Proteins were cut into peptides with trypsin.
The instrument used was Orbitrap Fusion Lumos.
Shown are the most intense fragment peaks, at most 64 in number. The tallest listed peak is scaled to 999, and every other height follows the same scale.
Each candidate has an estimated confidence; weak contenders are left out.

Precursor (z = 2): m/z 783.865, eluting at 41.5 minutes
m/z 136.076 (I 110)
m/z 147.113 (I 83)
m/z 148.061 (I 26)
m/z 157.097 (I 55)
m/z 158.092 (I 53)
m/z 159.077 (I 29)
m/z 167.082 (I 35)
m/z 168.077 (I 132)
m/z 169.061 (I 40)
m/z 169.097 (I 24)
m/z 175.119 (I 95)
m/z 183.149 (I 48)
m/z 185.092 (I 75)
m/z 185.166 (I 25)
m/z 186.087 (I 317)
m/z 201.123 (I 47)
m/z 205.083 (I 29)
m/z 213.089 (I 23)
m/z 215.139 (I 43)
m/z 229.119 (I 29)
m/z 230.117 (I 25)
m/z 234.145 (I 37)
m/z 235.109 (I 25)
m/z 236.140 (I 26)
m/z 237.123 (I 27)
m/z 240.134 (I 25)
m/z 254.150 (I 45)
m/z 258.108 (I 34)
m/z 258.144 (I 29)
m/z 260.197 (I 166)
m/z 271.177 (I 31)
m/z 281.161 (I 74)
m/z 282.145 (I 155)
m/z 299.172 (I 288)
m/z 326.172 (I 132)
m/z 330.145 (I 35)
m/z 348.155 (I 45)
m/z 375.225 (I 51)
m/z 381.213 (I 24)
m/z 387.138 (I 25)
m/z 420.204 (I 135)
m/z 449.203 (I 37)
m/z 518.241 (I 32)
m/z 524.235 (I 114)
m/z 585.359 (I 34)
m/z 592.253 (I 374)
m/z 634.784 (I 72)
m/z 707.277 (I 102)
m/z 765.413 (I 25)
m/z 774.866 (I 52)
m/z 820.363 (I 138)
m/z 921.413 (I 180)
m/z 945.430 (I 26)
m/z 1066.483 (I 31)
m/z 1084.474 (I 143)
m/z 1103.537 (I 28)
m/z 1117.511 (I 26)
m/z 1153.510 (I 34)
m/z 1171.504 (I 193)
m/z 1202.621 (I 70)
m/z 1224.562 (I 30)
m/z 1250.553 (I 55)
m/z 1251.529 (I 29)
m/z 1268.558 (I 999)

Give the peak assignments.
| m/z | ion |
|---|---|
| 136.076 | Imm-Y |
| 157.097 | internal-PS-CO |
| 158.092 | a2 |
| 167.082 | internal-PS-H2O |
| 168.077 | b2-H2O |
| 169.061 | b2-NH3 |
| 175.119 | y1 |
| 185.092 | internal-PS |
| 186.087 | b2 |
| 201.123 | internal-LD-CO |
| 215.139 | internal-TL |
| 229.119 | internal-LD |
| 271.177 | a3 |
| 281.161 | b3-H2O |
| 282.145 | b3-NH3 |
| 299.172 | b3 |
| 330.145 | internal-PSY-H2O |
| 348.155 | internal-PSY |
| 420.204 | y3 |
| 449.203 | internal-PSYT |
| 592.253 | y5 |
| 634.784 | y11 2+ |
| 707.277 | y6 |
| 774.866 | precursor-H2O 2+ |
| 820.363 | y7 |
| 921.413 | y8 |
| 1084.474 | y9 |
| 1171.504 | y10 |
| 1250.553 | y11-H2O |
| 1251.529 | y11-NH3 |
| 1268.558 | y11 |

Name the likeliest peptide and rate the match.
- QGIPSYTLDGDNMR (99%)